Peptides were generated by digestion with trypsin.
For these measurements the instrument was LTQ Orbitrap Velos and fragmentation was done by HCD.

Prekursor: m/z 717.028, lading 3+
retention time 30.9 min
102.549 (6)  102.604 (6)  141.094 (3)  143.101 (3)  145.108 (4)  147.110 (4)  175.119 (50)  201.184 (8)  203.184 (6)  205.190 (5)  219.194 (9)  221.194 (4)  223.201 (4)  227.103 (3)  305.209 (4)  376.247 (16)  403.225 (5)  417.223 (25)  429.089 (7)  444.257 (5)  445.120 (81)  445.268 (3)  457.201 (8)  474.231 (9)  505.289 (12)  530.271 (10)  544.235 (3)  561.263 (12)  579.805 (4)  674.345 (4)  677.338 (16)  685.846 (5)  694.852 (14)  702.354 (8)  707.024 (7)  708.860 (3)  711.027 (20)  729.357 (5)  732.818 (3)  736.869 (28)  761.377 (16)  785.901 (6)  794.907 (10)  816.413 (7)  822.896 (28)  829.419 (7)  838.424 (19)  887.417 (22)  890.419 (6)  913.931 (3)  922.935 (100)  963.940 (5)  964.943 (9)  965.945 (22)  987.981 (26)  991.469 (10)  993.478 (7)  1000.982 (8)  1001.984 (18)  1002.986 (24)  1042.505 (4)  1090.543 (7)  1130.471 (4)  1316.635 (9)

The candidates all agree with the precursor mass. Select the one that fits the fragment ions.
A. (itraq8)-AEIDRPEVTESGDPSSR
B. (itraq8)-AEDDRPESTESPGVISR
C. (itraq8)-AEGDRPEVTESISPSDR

(C)
Matches (b and y ions) = 10 for A, 7 for B and 22 for C.

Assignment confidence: high, 99%
Annotated peaks:
- 175.12: y1
- 227.10: internal PE
- 305.21: whole tag
- 376.25: b1
- 417.22: b5^2
- 457.20: y4-17
- 474.23: y4
- 505.29: b2
- 530.27: b7^2
- 544.24: y5-17
- 561.26: y5
- 579.81: b8^2
- 674.35: y6
- 677.34: b4
- 685.85: b10-18^2
- 694.85: b10^2
- 711.03: prec-18^3
- 729.36: b11-18^2
- 736.87: y13^2
- 761.38: y7
- 785.90: b12-18^2
- 794.91: b12^2
- 816.41: b5-17
- 822.90: y15^2
- 829.42: b13-18^2
- 838.42: b13^2
- 887.42: y16^2
- 890.42: y8
- 987.98: b16^2
- 991.47: y9
- 1042.51: b7-17
- 1090.54: y10
- 1316.64: y12